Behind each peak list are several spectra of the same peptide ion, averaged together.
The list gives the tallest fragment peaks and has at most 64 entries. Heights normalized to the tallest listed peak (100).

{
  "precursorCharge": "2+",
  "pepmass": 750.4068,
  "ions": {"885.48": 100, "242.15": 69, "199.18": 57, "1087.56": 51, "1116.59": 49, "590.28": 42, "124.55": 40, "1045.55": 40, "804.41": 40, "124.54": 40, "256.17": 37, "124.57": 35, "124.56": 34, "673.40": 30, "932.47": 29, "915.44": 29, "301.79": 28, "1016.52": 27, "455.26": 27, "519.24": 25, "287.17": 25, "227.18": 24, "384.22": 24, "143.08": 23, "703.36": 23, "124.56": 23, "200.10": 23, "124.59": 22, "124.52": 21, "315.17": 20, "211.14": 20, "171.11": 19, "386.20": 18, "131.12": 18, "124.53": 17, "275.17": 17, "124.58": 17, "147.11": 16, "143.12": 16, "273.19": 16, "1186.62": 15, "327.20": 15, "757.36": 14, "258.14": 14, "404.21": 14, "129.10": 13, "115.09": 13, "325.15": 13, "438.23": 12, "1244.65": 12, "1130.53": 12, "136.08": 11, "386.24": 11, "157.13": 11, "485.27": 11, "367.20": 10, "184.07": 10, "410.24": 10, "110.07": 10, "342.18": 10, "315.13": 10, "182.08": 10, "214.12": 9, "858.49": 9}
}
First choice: AALQALQTIADEQK
Chance of being right: 0.99
Modifications: none; Molecular formula: C64H110N18O23; Monoisotopic mass: 1498.7991 Da; Taxon: Escherichia coli
Peak annotations: 147.11 [y1 +K], 275.17 [y2 +Q], 404.21 [y3 +E], 519.24 [y4 +D], 590.28 [y5 +A], 703.36 [y6 +I], 804.41 [y7 +T], 932.47 [y8 +Q], 1045.55 [y9 +L], 1116.59 [y10 +A], 1244.65 [y11 +Q], 143.08 [b2 +AA], 256.17 [b3 +L], 384.22 [b4 +Q], 455.26 [b5 +A], 129.10 [y1-H2O], 258.14 [y2-NH3], 386.20 [y3-H2O], 915.44 [y8-NH3], 367.20 [b4-NH3], 438.23 [b5-NH3], 115.09 [a2]

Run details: The material is from Escherichia coli. Fragmentation: HCD.